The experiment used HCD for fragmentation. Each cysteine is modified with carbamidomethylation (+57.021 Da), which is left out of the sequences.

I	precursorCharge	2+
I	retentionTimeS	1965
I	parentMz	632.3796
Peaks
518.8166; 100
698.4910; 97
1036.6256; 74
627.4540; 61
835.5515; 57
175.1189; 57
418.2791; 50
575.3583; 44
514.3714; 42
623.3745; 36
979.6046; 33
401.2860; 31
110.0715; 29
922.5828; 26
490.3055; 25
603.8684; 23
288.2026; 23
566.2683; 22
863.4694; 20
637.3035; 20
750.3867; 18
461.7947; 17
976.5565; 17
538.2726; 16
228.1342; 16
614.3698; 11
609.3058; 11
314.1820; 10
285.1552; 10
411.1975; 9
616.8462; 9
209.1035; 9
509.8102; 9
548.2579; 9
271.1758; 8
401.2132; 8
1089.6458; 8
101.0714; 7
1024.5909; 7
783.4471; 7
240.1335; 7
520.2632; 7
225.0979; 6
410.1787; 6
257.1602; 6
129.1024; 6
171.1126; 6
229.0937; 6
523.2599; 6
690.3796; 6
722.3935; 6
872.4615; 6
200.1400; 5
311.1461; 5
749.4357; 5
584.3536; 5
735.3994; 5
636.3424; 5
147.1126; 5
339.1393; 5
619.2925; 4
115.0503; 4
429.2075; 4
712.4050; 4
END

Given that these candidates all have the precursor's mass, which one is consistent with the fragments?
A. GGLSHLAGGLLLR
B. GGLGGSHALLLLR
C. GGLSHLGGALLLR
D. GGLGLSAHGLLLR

B fits best. Number of matched b and y ions: 15 for A, 26 for B, 14 for C and 17 for D.

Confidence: secure
Annotated peaks: 110.07: imm. H, 115.05: b2+, 171.11: int(GL), 175.12: y1+, 200.14: a3+, 209.10: int(HA), 225.10: int(SH), 228.13: b3+, 257.16: a4+, 271.18: y2-NH3+, 285.16: b4+, 288.20: y2+, 339.14: int(GGSH), 401.21: a6+, 401.29: y3+, 411.20: b6-H2O+, 418.28: y7++, 429.21: b6+, 461.79: y8++, 490.31: y9++, 509.81: y10-H2O++, 514.37: y4+, 518.82: y10++, 538.27: a7+, 548.26: b7-H2O+, 566.27: b7+, 575.36: y11++, 603.87: y12++, 609.31: a8+, 619.29: b8-H2O+, 623.37: precursor-H2O++, 627.45: y5+, 637.30: b8+, 698.49: y6+, 722.39: a9+, 750.39: b9+, 835.55: y7+, 863.47: b10+, 922.58: y8+, 976.56: b11+, 979.60: y9+, 1036.63: y10+, 1089.65: b12+